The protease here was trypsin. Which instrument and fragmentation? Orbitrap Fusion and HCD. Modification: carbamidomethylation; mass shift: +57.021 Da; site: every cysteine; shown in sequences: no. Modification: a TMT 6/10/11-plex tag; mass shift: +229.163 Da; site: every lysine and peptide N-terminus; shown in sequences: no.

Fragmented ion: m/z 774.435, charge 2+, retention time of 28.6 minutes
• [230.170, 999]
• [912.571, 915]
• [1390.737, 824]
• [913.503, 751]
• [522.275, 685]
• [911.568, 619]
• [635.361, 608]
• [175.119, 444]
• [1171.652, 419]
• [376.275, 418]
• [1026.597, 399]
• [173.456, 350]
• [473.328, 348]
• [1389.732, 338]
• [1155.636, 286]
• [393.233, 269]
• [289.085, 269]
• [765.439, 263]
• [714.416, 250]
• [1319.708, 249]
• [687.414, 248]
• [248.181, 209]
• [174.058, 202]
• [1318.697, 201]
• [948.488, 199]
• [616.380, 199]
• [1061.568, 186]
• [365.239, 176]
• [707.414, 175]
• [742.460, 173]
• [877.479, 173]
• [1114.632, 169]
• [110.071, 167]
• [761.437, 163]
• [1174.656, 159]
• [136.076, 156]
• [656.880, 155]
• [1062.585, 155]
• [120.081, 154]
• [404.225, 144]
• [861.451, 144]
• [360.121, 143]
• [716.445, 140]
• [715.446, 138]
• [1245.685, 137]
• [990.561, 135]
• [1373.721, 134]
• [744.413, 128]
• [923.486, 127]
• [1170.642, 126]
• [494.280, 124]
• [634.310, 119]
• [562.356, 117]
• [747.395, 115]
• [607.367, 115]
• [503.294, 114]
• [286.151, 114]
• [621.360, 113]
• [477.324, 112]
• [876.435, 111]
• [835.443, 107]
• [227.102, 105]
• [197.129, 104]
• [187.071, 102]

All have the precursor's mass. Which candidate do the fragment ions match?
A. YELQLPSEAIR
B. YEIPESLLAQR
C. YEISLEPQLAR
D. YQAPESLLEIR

Choice B, YEIPESLLAQR.

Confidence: confident
Interpreted peaks:
230.170	whole tag
913.503	y8
522.275	b2
635.361	b3
175.119	y1
1026.597	y9
1155.636	y10
393.233	b1
687.414	y6
948.488	b6
1061.568	b7
365.239	a1
1174.656	b8
136.076	Imm-Y
861.451	b5
1245.685	b9
494.280	a2
607.367	a3
286.151	y2-NH3